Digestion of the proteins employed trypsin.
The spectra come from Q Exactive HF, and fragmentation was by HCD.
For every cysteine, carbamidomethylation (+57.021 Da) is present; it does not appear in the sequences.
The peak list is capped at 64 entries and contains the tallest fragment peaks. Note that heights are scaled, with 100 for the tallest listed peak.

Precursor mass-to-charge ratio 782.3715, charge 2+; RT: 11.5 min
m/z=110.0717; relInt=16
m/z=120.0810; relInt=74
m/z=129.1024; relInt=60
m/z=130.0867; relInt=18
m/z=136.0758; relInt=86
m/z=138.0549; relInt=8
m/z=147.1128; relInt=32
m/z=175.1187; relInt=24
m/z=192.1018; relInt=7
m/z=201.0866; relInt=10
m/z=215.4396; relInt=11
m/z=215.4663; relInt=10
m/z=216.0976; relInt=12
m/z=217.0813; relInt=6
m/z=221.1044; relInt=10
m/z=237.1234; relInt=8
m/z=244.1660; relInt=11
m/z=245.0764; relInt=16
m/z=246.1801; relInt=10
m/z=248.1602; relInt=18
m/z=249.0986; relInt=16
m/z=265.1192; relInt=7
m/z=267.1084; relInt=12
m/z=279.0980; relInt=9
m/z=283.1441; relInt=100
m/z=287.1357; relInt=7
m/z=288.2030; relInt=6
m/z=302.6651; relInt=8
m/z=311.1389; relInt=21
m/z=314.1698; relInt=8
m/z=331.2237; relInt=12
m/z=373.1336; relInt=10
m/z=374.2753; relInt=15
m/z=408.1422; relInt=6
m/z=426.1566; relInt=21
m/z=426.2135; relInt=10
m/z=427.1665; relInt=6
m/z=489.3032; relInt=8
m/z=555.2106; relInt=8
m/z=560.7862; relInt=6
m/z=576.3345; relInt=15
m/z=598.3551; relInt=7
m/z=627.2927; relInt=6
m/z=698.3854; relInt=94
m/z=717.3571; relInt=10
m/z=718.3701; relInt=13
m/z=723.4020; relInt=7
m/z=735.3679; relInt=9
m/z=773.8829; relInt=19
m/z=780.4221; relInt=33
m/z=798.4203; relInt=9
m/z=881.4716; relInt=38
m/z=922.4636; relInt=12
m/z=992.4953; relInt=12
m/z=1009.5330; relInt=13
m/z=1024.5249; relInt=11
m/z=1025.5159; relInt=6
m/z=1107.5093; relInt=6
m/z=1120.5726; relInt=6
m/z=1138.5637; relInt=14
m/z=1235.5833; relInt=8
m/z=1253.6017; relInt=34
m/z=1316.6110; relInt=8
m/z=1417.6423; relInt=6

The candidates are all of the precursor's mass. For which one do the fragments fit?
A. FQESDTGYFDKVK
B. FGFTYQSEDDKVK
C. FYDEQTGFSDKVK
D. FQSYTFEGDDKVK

The answer is C. b and y ions with a match: 5 for A, 5 for B, 13 for C and 5 for D.

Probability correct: 99%
Assigned peaks:
y1: 147.1128
y2: 246.1801
y3: 374.2753
y4: 489.3032
y5: 576.3345
y6: 723.4020
y7: 780.4221
y8: 881.4716
y9: 1009.5330
y10: 1138.5637
y11: 1253.6017
b2: 311.1389
b4: 555.2106
y1-18: 129.1024
y1-17: 130.0867
y9-17: 992.4953
y10-18: 1120.5726
y10-18(2+): 560.7862
y11-18: 1235.5833
a2: 283.1441
int. DE-28: 217.0813
int. DE: 245.0764
int. YD: 279.0980
int. QTG: 287.1357
int. DEQ: 373.1336
int. YDE: 408.1422
immonium F: 120.0810
immonium Y: 136.0758